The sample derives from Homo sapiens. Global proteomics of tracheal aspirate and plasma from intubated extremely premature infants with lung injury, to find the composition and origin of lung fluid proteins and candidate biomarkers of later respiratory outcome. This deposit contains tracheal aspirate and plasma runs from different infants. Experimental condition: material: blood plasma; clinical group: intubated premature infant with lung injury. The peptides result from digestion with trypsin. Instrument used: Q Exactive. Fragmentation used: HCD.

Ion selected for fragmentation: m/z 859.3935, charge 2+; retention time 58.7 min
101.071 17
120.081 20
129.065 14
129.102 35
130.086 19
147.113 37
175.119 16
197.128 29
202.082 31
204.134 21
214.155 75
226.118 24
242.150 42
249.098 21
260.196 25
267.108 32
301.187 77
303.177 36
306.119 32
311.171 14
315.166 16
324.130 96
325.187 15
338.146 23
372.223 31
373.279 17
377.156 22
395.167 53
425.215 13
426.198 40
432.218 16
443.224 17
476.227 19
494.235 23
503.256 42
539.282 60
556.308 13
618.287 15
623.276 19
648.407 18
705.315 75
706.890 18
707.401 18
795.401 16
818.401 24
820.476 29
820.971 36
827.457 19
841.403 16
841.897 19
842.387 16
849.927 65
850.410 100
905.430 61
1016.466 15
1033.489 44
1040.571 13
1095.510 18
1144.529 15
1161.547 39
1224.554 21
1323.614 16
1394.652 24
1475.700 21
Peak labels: 101.071 Imm-Q, 120.081 Imm-F, 129.102 y1-H2O, 130.086 y1-NH3, 147.113 y1, 260.196 y2, 306.119 b2-H2O, 324.130 b2, 373.279 y3, 377.156 b3-H2O, 395.167 b3, 476.227 b4-H2O, 494.235 b4, 623.276 b5, 648.407 y5, 1095.510 y9, 1224.554 y10, 1323.614 y11, 1394.652 y12
Sequence: EH[+57.0215]AVEGDC[+57.0215]DFQLLK
Reliability: 40%
Also possible: [+57.0215]-EHAVEGDC[+57.0215]DFQLLK [30%]; E[+57.0215]HAVEGDC[+57.0215]DFQLLK [5%]; other [25%]
The fragments leave the site open.